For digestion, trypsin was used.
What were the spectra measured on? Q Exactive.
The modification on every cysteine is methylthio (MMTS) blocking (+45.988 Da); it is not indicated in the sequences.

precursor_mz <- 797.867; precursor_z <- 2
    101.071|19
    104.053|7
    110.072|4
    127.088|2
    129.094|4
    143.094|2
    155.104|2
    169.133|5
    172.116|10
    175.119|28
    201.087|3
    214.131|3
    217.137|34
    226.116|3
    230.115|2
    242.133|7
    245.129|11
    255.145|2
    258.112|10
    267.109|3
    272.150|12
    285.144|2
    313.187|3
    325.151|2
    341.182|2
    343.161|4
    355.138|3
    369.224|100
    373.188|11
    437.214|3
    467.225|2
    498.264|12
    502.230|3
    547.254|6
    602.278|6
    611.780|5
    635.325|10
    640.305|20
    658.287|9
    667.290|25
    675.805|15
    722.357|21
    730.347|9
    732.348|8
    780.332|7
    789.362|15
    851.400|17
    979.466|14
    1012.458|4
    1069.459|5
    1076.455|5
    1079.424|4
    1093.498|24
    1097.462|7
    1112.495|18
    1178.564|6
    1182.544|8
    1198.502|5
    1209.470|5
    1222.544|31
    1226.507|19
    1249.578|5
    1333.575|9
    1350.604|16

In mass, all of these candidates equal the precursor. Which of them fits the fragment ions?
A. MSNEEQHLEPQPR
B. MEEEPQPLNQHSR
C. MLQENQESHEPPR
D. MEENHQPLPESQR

C, which is MLQENQESHEPPR.

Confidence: confident
Ion assignments: 101.071 [imm Q], 104.053 [imm M], 110.072 [imm H], 175.119 [y1+], 217.137 [a2+], 245.129 [b2+], 255.145 [y2-NH3+], 267.109 [int HE], 369.224 [y3+], 373.188 [b3+], 498.264 [y4+], 502.230 [b4+], 547.254 [y9++], 611.780 [y10++], 635.325 [y5+], 667.290 [y11-NH3++], 675.805 [y11++], 722.357 [y6+], 732.348 [y12++], 789.362 [precursor-NH3++], 851.400 [y7+], 979.466 [y8+], 1093.498 [y9+], 1097.462 [b9+], 1209.470 [b10-NH3+], 1222.544 [y10+], 1226.507 [b10+], 1333.575 [y11-NH3+], 1350.604 [y11+]